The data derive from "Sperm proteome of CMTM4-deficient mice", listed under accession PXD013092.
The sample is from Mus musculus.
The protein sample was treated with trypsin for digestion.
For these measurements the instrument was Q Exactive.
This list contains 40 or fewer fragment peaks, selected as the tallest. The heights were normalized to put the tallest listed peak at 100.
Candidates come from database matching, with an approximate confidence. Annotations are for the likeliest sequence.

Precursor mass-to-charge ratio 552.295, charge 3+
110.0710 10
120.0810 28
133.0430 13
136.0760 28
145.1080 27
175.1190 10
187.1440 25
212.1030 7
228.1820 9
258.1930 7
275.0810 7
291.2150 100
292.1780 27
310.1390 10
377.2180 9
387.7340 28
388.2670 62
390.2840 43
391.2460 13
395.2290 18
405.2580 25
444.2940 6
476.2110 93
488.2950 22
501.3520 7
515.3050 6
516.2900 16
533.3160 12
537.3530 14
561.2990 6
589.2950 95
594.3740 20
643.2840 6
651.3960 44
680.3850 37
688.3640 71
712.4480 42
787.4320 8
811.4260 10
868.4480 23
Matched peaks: 291.2150: y(1), 589.2950: b(4), 476.2110: b(3), 688.3640: b(5), 651.3960: y(5), 390.2840: y(2), 120.0810: F immonium, 145.1080: intact tag, 868.4480: y(7), 594.3740: y(4), 537.3530: y(3), 133.0430: C(cam) immonium, 811.4260: y(6), 787.4320: b(6), 275.0810: internal GC(+57.02)G, 561.2990: a(4)
Assignment: (+144.10)-SEDIVVGC(+57.02)GGFVK(+144.10) - 99%
PTMs: an iTRAQ 4-plex tag on the N-terminus, carbamidomethylation on C8 and an iTRAQ 4-plex tag on K13
Elemental formula: C67[13C]6H119N17[15N]2O22S
Calculated monoisotopic mass: 1653.8640 Da
Explained intensity: 58%
Bonds covered: 10 of 12
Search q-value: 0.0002
Source protein: BOS complex subunit NOMO1 (Nomo1, Q6GQT9)
Protein positions: 24-36
Observed mass: 1653.863 Da
Specificity: one end was not made by the enzyme